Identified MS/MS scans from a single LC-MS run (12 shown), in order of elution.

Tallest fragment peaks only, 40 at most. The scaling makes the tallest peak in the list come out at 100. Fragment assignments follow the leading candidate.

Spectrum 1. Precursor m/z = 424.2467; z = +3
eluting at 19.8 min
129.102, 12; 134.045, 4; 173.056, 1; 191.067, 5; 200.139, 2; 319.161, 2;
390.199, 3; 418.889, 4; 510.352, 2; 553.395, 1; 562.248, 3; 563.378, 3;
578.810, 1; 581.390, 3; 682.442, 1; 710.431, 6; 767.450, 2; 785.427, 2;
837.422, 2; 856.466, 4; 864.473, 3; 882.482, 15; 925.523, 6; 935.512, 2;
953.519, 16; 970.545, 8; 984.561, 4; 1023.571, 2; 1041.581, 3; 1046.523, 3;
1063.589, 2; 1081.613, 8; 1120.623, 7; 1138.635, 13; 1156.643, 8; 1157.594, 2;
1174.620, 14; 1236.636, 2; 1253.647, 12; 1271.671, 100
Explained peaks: 134.045 y1+ +D | 191.067 y2+ +G | 319.161 y3+ +K | 390.199 y4+ +A | 562.248 y6+ +GD | 510.352 b4+ | 581.390 b5+ +A | 173.056 y2-H2O+ | 1156.643 y11-NH3+ | 563.378 b5-H2O+ | 553.395 a5+
Leading candidate: PKRKAKGDAKGD (strong, 90%)

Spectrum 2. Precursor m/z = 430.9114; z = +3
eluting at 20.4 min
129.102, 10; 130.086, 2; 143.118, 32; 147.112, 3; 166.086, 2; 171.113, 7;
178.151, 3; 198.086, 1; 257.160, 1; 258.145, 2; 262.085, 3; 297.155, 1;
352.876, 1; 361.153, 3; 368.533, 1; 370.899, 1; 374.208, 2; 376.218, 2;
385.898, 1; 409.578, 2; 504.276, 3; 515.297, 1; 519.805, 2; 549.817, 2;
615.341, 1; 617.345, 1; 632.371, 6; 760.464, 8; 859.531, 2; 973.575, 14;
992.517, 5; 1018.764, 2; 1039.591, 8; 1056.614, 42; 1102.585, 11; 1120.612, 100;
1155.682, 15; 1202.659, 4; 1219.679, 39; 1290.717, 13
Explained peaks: 147.112 y1+ +K | 376.218 y3+ +TQ | 504.276 y4+ +Q | 632.371 y5+ +K | 760.464 y6+ +K | 859.531 y7+ +V | 973.575 y8+ +N | 1120.612 y9+ +M(ox) | 374.208 y9+++ | 1219.679 y10+ +V | 171.113 b2+ +AV | 129.102 y1-H2O+ | 130.086 y1-NH3+ | 257.160 y2-H2O+ | 258.145 y2-NH3+ | 615.341 y5-NH3+ | 1056.614 y9-CH4SO+ | 1155.682 y10-CH4SO+ | 1202.659 y10-NH3+ | 143.118 a2+ | 409.578 p-CH4SO+++ | 1290.717 p+ | 262.085 internal M(ox)N | 361.153 internal VM(ox)N
Leading candidate: AVM(ox)NVKKQTQK (very strong, 99%)

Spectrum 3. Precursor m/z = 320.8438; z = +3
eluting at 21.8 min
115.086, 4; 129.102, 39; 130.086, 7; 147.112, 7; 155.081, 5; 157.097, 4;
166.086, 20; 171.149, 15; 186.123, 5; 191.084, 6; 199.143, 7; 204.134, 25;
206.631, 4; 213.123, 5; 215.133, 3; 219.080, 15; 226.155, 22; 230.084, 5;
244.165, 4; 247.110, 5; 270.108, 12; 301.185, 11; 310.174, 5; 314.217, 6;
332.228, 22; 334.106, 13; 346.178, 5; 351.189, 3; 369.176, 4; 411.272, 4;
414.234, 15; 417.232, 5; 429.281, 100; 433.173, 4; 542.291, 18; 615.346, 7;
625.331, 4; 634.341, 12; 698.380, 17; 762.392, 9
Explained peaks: 147.112 y1+ +K | 204.134 y2+ +G | 332.228 y3+ +K | 429.281 y4+ +P | 615.346 y6+ +AD | 199.143 b2+ +VV | 346.178 b3+ +M(ox) | 129.102 y1-H2O+ | 130.086 y1-NH3+ | 186.123 y2-H2O+ | 314.217 y3-H2O+ | 411.272 y4-H2O+ | 206.631 y4-NH3++ | 698.380 y7-CH4SO+ | 171.149 a2+ | 191.084 internal M(ox)A-CO | 219.080 internal M(ox)A | 226.155 internal PK | 247.110 internal VM(ox) | 334.106 internal M(ox)AD | 433.173 internal VM(ox)AD
Leading candidate: VVM(ox)ADPKGK (very strong, 99%)

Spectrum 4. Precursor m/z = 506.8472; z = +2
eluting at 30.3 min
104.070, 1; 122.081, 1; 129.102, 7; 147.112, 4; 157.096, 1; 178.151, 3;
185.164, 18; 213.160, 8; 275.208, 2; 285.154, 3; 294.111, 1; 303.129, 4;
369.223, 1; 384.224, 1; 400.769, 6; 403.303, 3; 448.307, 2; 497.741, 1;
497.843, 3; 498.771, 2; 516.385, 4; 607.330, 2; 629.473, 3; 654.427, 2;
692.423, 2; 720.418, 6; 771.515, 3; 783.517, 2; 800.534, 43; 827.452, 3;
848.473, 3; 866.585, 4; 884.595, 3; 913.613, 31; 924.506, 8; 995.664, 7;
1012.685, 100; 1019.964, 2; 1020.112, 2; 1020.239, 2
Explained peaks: 147.112 y1+ +K | 275.208 y2+ +K | 403.303 y3+ +K | 516.385 y4+ +I | 629.473 y5+ +I | 800.534 y7+ +GN | 400.769 y7++ | 913.613 y8+ +L | 213.160 b2+ +VL | 384.224 b4+ +GN | 866.585 b8+ | 129.102 y1-H2O+ | 783.517 y7-NH3+ | 185.164 a2+ | 497.843 p-H2O++ | 1012.685 p+ | 285.154 internal LGN
Leading candidate: VLGNIIKKK (very strong, 99%)

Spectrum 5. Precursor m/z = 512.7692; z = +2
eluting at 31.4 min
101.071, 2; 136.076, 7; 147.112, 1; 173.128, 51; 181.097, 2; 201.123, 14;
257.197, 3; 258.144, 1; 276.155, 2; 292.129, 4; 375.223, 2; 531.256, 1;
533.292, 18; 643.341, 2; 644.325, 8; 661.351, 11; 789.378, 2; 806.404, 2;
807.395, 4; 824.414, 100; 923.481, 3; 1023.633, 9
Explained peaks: 147.112 y1+ +K | 276.155 y2+ +E | 375.223 y3+ +V | 533.292 y5+ +GT | 661.351 y6+ +Q | 824.414 y7+ +Y | 923.481 y8+ +V | 201.123 b2+ +TV | 258.144 y2-H2O+ | 643.341 y6-H2O+ | 644.325 y6-NH3+ | 806.404 y7-H2O+ | 531.256 b5-H2O+ | 173.128 a2+ | 292.129 internal YQ | 101.071 imm. Q | 136.076 imm. Y
Leading candidate: TVYQGTVEK (very strong, 99%)

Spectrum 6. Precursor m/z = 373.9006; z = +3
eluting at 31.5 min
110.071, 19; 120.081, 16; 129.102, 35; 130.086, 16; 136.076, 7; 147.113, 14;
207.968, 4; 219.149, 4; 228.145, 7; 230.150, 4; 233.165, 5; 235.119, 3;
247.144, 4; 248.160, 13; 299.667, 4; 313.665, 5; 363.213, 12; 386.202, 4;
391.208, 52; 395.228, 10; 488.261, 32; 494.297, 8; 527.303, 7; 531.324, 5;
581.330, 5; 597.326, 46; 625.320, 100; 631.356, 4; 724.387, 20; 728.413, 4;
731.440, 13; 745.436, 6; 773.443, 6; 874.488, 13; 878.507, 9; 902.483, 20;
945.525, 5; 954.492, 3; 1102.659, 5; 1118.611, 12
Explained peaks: 147.113 y1+ +K | 531.324 y4+ +KQQ | 731.440 y6+ +SL | 878.507 y7+ +F | 129.102 y1-H2O+ | 130.086 y1-NH3+ | 386.202 y3-NH3+ | 120.081 imm. F
Leading candidate: KLFSLKQQK (strong, 90%)
Apparently also in the isolation window: RAYPHVFTK, 3+, precursor 373.54. Ions: 228.145 b2+ | 248.160 y2+ | 391.208 b3+ | 395.228 y3+ | 488.261 b4+ | 494.297 y4+ | 625.320 b5+ | 631.356 y5+ | 724.387 b6+ | 728.413 y6+

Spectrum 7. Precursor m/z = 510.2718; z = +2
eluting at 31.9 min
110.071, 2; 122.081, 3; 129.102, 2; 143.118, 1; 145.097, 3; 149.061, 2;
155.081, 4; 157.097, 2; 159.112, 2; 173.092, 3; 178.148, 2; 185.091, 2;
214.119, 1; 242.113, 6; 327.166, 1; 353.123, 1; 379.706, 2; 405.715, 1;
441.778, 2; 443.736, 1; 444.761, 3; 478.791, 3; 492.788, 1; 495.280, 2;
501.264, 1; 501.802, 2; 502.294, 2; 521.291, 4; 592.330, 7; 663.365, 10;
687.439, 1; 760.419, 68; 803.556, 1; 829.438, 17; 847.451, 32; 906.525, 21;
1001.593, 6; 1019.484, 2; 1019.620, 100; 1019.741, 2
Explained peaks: 521.291 y5+ | 592.330 y6+ +A | 663.365 y7+ +A | 760.419 y8+ +P | 847.451 y9+ +S | 173.092 b2+ +AT | 129.102 y1-H2O+ | 829.438 y9-H2O+ | 155.081 b2-H2O+ | 242.113 b3-H2O+ | 145.097 a2+ | 501.264 p-H2O++ | 157.097 internal SP-CO | 185.091 internal SP | 327.166 internal SPAA
Leading candidate: ATSPAASLSSK (very strong, 99%)

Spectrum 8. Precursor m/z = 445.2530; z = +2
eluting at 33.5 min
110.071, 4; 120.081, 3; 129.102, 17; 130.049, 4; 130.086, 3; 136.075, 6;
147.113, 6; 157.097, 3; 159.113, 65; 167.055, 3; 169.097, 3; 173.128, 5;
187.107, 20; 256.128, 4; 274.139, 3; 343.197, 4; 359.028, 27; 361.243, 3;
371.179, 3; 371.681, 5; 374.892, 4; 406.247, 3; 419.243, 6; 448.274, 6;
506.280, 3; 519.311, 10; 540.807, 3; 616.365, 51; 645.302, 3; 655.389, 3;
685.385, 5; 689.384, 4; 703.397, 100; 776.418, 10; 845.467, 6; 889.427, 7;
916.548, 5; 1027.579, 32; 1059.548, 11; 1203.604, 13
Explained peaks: 147.113 y1+ +K | 361.243 y3+ +TL | 448.274 y4+ +S | 519.311 y5+ +A | 616.365 y6+ +P | 703.397 y7+ +S | 187.107 b2+ +SV | 274.139 b3+ +S | 129.102 y1-H2O+ | 130.086 y1-NH3+ | 685.385 y7-H2O+ | 343.197 y7-H2O++ | 169.097 b2-H2O+ | 256.128 b3-H2O+ | 159.113 a2+
Leading candidate: SVSPASTLK (very strong, 99%)

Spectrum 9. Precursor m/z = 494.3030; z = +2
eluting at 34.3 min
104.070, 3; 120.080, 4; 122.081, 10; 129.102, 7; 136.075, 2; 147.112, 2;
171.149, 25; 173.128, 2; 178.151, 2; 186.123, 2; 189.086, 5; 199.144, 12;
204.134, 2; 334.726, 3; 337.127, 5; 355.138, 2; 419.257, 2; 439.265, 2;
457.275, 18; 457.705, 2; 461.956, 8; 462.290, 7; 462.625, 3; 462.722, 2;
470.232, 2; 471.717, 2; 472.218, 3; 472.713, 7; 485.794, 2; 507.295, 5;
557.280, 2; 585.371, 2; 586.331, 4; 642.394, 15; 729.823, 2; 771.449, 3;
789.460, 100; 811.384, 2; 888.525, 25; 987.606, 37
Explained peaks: 147.112 y1+ +K | 204.134 y2+ +G | 457.275 y5+ +PGV | 585.371 y6+ +K | 642.394 y7+ +G | 789.460 y8+ +F | 888.525 y9+ +V | 199.144 b2+ +VV | 129.102 y1-H2O+ | 186.123 y2-H2O+ | 171.149 a2+ | 485.794 p-NH3++ | 120.080 imm. F
Leading candidate: VVFGKPGVGK (very strong, 99%)

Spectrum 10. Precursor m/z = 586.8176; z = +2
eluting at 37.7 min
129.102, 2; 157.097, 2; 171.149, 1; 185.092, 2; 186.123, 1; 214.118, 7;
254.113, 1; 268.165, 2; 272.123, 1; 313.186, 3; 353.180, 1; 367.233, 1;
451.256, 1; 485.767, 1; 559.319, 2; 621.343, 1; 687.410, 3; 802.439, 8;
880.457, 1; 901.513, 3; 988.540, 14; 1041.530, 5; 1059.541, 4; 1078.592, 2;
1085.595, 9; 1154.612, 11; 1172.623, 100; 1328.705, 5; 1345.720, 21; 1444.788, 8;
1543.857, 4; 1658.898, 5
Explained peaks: 559.319 y5+ | 687.410 y6+ +K | 802.439 y7+ +D | 901.513 y8+ +V | 451.256 y8++ | 988.540 y9+ +S | 1085.595 y10+ +P | 185.092 b2+ +SP | 272.123 b3+ +S | 1041.530 b10+ | 485.767 y9-H2O++ | 254.113 b3-H2O+ | 353.180 b4-H2O+ | 157.097 a2+ | 1172.623 p+
Leading candidate: SPSVDKARAEL (very strong, 99%)

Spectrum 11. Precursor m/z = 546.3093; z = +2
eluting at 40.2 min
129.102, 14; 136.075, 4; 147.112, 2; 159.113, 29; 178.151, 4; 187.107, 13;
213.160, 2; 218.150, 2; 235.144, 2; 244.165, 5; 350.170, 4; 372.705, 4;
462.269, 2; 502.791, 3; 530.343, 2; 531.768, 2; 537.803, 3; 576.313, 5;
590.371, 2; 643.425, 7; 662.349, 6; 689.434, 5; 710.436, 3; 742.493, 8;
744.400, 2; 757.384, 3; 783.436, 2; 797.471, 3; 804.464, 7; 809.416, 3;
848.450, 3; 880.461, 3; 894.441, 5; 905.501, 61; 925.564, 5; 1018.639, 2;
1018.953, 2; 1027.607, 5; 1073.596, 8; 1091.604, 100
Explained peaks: 147.112 y1+ +K | 244.165 y2+ +P | 462.269 y4+ +FA | 590.371 y5+ +K | 689.434 y6+ +V | 804.464 y7+ +D | 905.501 y8+ +T | 502.791 y9++ +V | 187.107 b2+ +SV | 848.450 b8+ | 129.102 y1-H2O+ | 159.113 a2+ | 1091.604 p+
Leading candidate: SVTDVKFAPK (very strong, 99%)
Apparently also in the isolation window: SVYVLVRQK, 2+, precursor 546.33. Ions: 350.170 b3+ | 530.343 y4+ | 643.425 y5+ | 742.493 y6+

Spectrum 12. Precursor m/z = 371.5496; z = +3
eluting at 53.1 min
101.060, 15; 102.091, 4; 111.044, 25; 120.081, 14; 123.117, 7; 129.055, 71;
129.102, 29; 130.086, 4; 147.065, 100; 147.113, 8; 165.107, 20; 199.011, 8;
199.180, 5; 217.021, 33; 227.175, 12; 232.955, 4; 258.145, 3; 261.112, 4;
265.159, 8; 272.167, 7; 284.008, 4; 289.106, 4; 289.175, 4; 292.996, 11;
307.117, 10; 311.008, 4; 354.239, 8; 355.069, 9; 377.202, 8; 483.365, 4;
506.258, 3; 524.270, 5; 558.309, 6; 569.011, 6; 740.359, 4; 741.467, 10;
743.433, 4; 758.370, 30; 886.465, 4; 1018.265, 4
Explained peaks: 147.113 y1+ +K | 377.202 y3+ +TE | 524.270 y4+ +F | 758.370 y6+ +SF | 886.465 y7+ +K | 227.175 b2+ +LL | 129.102 y1-H2O+ | 130.086 y1-NH3+ | 258.145 y2-H2O+ | 506.258 y4-H2O+ | 740.359 y6-H2O+ | 199.180 a2+ | 120.081 imm. F
Leading candidate: LLKSFFTEK (very strong, 99%)

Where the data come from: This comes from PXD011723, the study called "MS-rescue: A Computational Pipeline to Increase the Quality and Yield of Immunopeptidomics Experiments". The analysed material came from Homo sapiens. Immunopeptidomics of the Jurkat T-cell leukemia line, in which HLA class I peptides were isolated after cell lysis with different detergents at concentrations above or below their critical micelle concentration. The data serve to test a computational pipeline that refines peptide-spectrum assignment using the HLA allele binding specificities of the cell line. Conditions of this sample: strain: Jurkat; material: cells; health: T-cell acute lymphoblastic leukemia; treatment: lysis with sodium deoxycholate; dose: 0.25% (w/v); extract: HLA class I immunoprecipitation (W6/32); fraction: pooled even fractions. Sample preparation did not include digestion with a protease. The instrument used was Orbitrap Fusion Lumos.